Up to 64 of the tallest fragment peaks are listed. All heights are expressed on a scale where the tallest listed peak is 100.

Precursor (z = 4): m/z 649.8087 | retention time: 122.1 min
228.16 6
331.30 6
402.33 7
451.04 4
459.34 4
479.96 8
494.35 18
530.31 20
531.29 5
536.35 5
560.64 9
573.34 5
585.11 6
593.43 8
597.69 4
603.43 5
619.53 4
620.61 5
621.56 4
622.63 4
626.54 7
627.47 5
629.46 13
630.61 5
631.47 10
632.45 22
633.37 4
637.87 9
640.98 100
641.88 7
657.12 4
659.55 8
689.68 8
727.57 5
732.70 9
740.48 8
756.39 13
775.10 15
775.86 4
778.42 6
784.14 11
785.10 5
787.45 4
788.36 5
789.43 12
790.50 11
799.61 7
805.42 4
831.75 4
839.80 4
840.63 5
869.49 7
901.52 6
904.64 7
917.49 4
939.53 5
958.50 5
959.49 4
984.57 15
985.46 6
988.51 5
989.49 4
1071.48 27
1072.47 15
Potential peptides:
1. AESIDEC(+57.02)DNKFGSILQC(+57.02)VQAGVR: near certain
PTMs: carbamidomethylation on C7 and carbamidomethylation on C17 | Precursor error: -0.0 ppm | Cleavages seen: 10 of 22 | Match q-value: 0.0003
Matched peaks:
y3 +GVR 331.30
y4 +A 402.33
y5 +Q 530.31
y6 +V 629.46
y7 +C(+57.02) 789.43
y8 +Q 917.49
y19+++ 732.70
b7 805.42
b13++ 727.57
b14++ +I 784.14
b15++ +L 840.63
b16++ +Q 904.64
b17++ +C(+57.02) 984.57
b14-H2O++ 775.10
y5 isotope 531.29
y6 isotope 630.61

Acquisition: The material is from Magallana gigas. Recorded for this sample: material: gill mitochondria; extract: phosphoprotein-enriched mitochondrial proteins. The protease here was trypsin. Precursor fragmentation: CID. Fragments were measured at unit resolution, so match them within 0.5 m/z.